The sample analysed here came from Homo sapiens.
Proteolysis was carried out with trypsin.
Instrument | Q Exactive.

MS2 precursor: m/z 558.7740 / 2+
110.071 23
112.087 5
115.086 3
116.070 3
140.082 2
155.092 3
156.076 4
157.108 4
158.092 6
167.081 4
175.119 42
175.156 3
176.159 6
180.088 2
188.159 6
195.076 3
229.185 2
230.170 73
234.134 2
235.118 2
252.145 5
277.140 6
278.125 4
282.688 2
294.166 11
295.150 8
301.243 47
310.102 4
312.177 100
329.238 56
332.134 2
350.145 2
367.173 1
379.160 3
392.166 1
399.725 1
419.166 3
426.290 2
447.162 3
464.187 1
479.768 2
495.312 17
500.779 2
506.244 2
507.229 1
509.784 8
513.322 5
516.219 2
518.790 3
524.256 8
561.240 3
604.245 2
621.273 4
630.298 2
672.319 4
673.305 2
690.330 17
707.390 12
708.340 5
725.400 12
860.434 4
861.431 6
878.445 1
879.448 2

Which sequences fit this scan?
  (tmt)-VPS(ph)PDHR (confidence 0.99)

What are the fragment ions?
175.119: y1
312.177: y2
524.256: y4
329.238: b1
426.290: b2
157.108: y1-H2O
158.092: y1-NH3
294.166: y2-H2O
295.150: y2-NH3
506.244: y4-H2O
507.229: y4-NH3
495.312: b3-H3PO4
707.390: b5-H3PO4
301.243: a1
509.784: precursor-H3PO4 2+
350.145: PDH internal
110.071: imm(H)
112.087: imm(R-NH3)
230.170: tag ion

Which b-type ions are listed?
b1 and b2.

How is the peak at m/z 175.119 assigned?
The peak at m/z 175.119 is the ion y1, which here means the last residue (R), charge 1+.